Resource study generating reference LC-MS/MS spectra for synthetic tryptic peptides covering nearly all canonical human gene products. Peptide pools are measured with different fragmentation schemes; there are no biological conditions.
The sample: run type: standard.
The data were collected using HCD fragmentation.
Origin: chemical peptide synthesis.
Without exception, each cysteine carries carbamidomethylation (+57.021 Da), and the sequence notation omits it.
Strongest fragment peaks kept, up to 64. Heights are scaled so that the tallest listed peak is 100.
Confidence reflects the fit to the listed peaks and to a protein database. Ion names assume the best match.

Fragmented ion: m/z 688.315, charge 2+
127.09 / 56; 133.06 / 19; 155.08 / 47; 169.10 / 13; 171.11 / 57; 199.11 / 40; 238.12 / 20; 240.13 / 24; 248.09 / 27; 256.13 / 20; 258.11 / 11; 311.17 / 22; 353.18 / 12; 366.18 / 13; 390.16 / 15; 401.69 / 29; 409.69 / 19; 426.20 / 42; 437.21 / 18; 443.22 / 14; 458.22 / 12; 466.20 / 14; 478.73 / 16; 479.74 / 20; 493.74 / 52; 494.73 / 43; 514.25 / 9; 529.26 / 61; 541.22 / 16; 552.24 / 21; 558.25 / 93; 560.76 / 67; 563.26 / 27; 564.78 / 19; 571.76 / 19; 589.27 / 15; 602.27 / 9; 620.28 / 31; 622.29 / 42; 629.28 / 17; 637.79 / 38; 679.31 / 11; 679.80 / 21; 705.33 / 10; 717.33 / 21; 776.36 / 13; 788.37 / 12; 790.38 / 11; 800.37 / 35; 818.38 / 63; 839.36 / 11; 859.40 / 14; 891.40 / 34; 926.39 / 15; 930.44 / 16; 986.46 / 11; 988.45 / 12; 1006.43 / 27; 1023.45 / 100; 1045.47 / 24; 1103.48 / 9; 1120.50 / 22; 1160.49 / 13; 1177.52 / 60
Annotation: y1 = 133.06, y2 = 248.09, y4 = 390.16, y6 = 558.25, y9 = 839.36, y10 = 926.39, y11 = 1023.45, y12 = 1120.50, y12^2 = 560.76, y13 = 1177.52, y13^2 = 589.27, y14^2 = 637.79, b2 = 199.11, b3 = 256.13, b4 = 353.18, b9 = 818.38, b9^2 = 409.69, b10^2 = 458.22, b11 = 986.46, b11^2 = 493.74, b12^2 = 529.26, b13^2 = 564.78, b14^2 = 622.29, y6-NH3 = 541.22, y11-NH3 = 1006.43, y12-NH3 = 1103.48, y12-NH3^2 = 552.24, y13-NH3 = 1160.49, y14-NH3^2 = 629.28, b3-H2O = 238.12, b9-H2O = 800.37, a2 = 171.11, a9 = 790.38, parent-H2O^2 = 679.31, parent-NH3^2 = 679.80, int(PG-CO) = 127.09, int(PG) = 155.08, int(PA) = 169.10, int(PAA) = 240.13, int(AAD) = 258.11, int(PAAA) = 311.17, int(PPSGS) = 426.20, int(PSGSH) = 466.20, int(PPSGSH) = 563.26
Leading candidate: TPGPPSGSHPAAADN
Confidence in the match: 99%
Chemical formula: C57H86N18O22
Calculated monoisotopic mass: 1374.6164 Da
Matched intensity: 78%
Cleavages seen: 12 of 14
Observed mass: 1374.615 Da
Order not fixed by the main ion series: G7-H9